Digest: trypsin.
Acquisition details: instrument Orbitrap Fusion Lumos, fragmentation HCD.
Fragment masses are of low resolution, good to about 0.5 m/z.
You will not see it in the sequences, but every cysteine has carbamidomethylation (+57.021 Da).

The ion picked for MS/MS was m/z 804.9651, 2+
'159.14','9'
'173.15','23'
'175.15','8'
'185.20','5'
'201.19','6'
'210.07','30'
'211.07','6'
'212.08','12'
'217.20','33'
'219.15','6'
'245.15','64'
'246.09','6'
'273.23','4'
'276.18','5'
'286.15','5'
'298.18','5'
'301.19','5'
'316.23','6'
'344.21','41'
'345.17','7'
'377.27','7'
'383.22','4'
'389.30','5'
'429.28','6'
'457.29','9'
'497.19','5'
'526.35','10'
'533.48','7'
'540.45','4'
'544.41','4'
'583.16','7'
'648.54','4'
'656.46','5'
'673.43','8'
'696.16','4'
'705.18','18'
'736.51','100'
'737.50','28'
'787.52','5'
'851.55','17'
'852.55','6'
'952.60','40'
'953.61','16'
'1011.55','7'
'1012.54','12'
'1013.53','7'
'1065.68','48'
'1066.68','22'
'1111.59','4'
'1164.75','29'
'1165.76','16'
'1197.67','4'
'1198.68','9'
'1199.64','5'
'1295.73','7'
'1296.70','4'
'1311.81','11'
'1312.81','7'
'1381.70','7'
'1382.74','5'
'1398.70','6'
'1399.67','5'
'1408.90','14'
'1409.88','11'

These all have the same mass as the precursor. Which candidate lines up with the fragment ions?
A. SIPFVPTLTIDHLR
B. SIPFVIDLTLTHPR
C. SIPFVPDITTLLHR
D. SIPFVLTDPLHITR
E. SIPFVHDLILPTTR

Answer D: SIPFVLTDPLHITR.

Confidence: high
Fragment annotation: 173.15 = a2 | 175.15 = y1 | 201.19 = b2 | 276.18 = y2 | 298.18 = b3 | 389.30 = y3 | 526.35 = y4 or b5-H2O | 533.48 = y9^2 | 544.41 = b5 | 583.16 = y10^2 | 656.46 = y11^2 | 705.18 = y12^2 | 736.51 = y6 | 737.50 = y6 isotope | 851.55 = y7 | 852.55 = y7 isotope | 952.60 = y8 | 953.61 = y8 isotope | 1065.68 = y9 | 1066.68 = y9 isotope | 1164.75 = y10 | 1165.76 = y10 isotope | 1311.81 = y11 | 1312.81 = y11 isotope | 1408.90 = y12 | 1409.88 = y12 isotope